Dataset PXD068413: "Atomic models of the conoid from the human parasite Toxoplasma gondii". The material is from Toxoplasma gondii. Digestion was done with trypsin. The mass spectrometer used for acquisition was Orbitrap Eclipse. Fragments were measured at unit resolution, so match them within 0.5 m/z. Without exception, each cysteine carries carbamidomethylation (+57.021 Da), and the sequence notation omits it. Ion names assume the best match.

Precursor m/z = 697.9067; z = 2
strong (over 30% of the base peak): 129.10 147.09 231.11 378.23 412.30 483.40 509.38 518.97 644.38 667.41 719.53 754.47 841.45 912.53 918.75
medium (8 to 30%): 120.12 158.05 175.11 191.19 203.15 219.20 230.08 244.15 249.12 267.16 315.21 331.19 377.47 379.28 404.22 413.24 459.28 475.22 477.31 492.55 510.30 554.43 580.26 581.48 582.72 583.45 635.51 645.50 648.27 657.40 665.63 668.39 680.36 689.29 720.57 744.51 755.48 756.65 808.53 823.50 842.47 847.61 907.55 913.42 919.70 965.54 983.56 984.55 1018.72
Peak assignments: 147.09: y1; 315.21: y3; 412.30: y4; 509.38: y5; 719.53: y7; 847.61: y8; 918.75: y9; 231.11: b2; 378.23: b3; 477.31: b4; 983.56: b9; 129.10: y1-H2O; 459.28: b4-H2O; 965.54: b9-H2O; 203.15: a2; 120.12: immonium F; 379.28: b3 isotope; 510.30: y5 isotope; 720.57: y7 isotope; 919.70: y9 isotope; 984.55: b9 isotope
Best match: TEFVAKPLPPPAK (confidence 99%)
Molecular formula: C67H107N15O17; Theoretical neutral mass: 1393.7969 Da; Precursor mass error: +1.4 ppm; Intensity explained: 40%; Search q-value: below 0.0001; Protein match: Microtubule associated protein SPM1 (SPM1, S8F1Y1); Protein positions: 185-197; Organism: Toxoplasma gondii; Precursor neutral mass: 1393.799 Da; Residues whose order the peaks leave open: T1-E2, P7-L8, P11-A12